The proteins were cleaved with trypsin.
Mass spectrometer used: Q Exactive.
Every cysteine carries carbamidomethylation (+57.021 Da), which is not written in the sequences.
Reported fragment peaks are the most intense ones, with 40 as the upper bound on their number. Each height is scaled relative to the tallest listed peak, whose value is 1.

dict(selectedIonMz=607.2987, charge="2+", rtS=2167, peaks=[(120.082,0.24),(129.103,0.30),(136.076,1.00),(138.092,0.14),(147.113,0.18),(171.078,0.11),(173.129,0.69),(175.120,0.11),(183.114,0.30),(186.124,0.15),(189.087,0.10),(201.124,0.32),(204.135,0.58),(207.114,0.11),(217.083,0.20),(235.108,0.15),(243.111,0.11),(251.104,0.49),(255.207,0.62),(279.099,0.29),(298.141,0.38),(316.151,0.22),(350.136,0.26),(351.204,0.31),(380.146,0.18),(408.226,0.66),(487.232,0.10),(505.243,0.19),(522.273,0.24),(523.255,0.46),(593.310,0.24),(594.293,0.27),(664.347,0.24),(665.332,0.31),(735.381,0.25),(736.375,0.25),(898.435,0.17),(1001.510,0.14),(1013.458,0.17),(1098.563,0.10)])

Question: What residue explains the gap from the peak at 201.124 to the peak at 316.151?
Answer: The residue mass of aspartate (D) is 115.027, which matches the gap of 115.027.

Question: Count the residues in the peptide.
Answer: The peptide has 12 residues.

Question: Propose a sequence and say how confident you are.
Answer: VTDYAAANGFGK
ID confidence: 0.99
Other possibilities: none

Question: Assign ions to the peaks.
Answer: immonium Y at 136.076 | a2 at 173.129 | y4 at 408.226 | y2 at 204.135 | int(DY-CO) at 251.104 | b3-H2O at 298.141 | b2 at 201.124 | y3 at 351.204 | b2-H2O at 183.114 | y1-H2O at 129.103 | int(DY) at 279.099 | int(DYA) at 350.136 | y8 at 735.381 | immonium F at 120.082 | y7 at 664.347 | y6 at 593.310 | y5 at 522.273 | b3 at 316.151 | int(TD) at 217.083 | y5-NH3 at 505.243 | int(TDY) at 380.146 | y1 at 147.113 | y9 at 898.435 | y2-H2O at 186.124 | int(YA) at 235.108 | int(ANG) at 243.111 | int(YA-CO) at 207.114 | int(TD-CO) at 189.087

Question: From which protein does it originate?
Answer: Leucine--tRNA ligase (leuS, A0AA87NR26, Treponema medium), residues 412 to 423.

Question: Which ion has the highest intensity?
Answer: At m/z 136.076: immonium Y, corresponding to the immonium ion of tyrosine.

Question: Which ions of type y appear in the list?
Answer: y1, y2, y3, y4, y5, y6, y7, y8 and y9.

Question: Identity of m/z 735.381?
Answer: The ion observed at m/z 735.381 is y8. It represents the last 8 residues (AAANGFGK), charge 1+.